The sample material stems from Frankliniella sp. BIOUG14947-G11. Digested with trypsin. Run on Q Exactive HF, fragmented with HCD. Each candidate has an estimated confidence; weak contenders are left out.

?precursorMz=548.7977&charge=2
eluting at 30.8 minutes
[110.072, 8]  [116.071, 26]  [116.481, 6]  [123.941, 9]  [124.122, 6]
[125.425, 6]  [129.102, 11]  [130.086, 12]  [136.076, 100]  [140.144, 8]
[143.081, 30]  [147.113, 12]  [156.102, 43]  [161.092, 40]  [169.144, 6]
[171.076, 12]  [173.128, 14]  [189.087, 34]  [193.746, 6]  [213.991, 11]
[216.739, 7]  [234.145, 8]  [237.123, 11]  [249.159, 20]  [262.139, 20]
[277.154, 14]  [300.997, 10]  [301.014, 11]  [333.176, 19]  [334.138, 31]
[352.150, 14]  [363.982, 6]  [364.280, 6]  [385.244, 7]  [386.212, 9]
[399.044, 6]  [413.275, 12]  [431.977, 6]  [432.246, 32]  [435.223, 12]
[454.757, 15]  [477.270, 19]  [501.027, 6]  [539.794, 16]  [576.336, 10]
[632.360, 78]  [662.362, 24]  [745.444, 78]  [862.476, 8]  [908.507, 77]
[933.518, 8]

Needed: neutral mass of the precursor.
1095.581 Da; that is (m/z − 1.00728) times 2.

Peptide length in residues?
9 residues.

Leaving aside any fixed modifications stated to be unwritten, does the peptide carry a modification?
The answer is yes: lactylation on K5.

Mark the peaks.
147.11 is y1 +K, 262.14 is y2 +D, 333.18 is y3 +A, 432.25 is y4 +V, 632.36 is y5 +K[+72.0211], 745.44 is y6 +L, 908.51 is y7 +Y, 454.76 is y7++, 189.09 is b2 +ST, 352.15 is b3 +Y, 129.10 is y1-H2O, 130.09 is y1-NH3, 171.08 is b2-H2O, 334.14 is b3-H2O, 161.09 is a2, 539.79 is parent-H2O++, 249.16 is int YL-CO, 277.15 is int YL, 413.28 is int LK[+72.0211]V, 477.27 is int YLK[+72.0211], 576.34 is int YLK[+72.0211]V, 136.08 is immonium Y

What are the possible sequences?
  STYLK[+72.0211]VADK (prob. 90%)

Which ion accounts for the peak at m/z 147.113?
The ion observed at m/z 147.113 is y1. It represents the last residue (K), charge 1+.